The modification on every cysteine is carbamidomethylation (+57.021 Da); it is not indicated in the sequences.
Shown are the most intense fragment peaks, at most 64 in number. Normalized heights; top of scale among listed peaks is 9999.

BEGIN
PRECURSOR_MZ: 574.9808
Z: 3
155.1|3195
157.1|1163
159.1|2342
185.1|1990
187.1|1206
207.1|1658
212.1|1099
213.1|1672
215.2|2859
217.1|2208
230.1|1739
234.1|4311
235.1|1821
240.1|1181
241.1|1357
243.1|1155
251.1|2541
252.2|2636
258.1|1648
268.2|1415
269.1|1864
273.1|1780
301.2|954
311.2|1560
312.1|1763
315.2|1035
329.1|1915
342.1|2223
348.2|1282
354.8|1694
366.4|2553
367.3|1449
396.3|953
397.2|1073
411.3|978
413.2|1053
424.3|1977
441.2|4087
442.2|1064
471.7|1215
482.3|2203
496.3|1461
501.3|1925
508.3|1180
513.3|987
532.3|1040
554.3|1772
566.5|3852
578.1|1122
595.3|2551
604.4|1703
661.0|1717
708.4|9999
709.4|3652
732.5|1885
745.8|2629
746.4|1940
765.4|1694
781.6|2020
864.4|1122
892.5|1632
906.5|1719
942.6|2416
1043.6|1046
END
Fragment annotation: 155.1 is y1 +K(+8.01) | 269.1 is y2 +N | 411.3 is y4 +AA | 482.3 is y5 +A | 595.3 is y6 +I | 732.5 is y7 +H | 942.6 is y9 +PL | 471.7 is y9^2 | 1043.6 is y10 +T | 252.2 is b2 +DK(+8.01) | 496.3 is b8^2 | 251.1 is y2-18 | 234.1 is b2-18 | 348.2 is b3-18 | 159.1 is immonium W
What it could be:
1) DK(+8.01)NWQTPLHIAAANK(+8.01) (confidence 0.99)
Mods: a heavy SILAC label on K2 and a heavy SILAC label on K15
Calculated mass: 1721.9184 Da
Mass error: +1.3 ppm
Intensity explained: 26%
Backbone bonds with an ion: 9 of 14
Taxon: Homo sapiens
Residues the ladder does not order: D1-K2, N3-Q5, P7-L8

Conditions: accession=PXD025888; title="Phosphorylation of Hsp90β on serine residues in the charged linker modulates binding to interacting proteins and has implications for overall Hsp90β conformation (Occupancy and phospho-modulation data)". The biological material was derived from Homo sapiens. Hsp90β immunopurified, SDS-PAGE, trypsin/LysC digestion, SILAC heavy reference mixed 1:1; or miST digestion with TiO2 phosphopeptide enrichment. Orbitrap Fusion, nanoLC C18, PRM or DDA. Data acquired on Orbitrap Fusion. Expect fragment mass errors of up to 0.5 m/z.